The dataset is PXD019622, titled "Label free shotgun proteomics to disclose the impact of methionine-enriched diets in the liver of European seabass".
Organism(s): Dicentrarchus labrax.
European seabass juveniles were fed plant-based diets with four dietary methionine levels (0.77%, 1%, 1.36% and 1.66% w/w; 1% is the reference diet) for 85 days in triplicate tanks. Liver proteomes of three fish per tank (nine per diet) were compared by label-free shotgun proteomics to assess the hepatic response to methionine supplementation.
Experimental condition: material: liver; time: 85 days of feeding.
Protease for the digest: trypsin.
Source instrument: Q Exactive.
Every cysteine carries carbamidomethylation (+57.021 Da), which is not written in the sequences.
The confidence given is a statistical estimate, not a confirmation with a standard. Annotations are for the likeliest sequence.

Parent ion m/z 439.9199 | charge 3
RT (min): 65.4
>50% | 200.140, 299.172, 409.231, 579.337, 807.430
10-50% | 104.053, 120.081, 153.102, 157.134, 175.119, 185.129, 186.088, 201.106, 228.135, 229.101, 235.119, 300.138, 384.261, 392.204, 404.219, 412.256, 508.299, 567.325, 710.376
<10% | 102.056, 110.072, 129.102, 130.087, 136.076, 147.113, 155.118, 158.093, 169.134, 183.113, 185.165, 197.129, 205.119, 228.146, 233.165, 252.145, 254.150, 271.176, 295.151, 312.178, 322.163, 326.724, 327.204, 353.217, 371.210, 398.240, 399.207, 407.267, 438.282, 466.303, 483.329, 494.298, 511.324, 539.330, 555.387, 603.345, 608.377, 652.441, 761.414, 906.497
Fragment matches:
175.119: y1 +R
312.178: y2 +H
409.231: y3 +P
205.119: y3^2+
508.299: y4 +V
579.337: y5 +A
710.376: y6 +M
807.430: y7 +P
404.219: y7^2+
906.497: y8 +V
185.129: b2 +LA
299.172: b3 +N
412.256: b4 +I
511.324: b5 +V
608.377: b6 +P
158.093: y1-17
295.151: y2-17
392.204: y3-17
494.298: b5-17
157.134: a2
271.176: a3
384.261: a4
483.329: a5
169.134: int VP-28
186.088: int AN
197.129: int VP
200.140: int NI-28
201.106: int PM-28
228.135: int NI
229.101: int PM
235.119: int PH
300.138: int PMA
327.204: int NIV
398.240: int ANIV
399.207: int VPMA
104.053: immonium M
110.072: immonium H
Rank 1: LANIVPMAVPHR [firm]
PTMs: none
Chemical formula: C59H100N18O14S
Calculated monoisotopic mass: 1316.7387 Da
Error: -0.6 ppm
Backbone bonds with an ion: 10 of 11
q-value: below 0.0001
Measured neutral mass: 1316.738 Da
Stretches of unproven order: L1-A2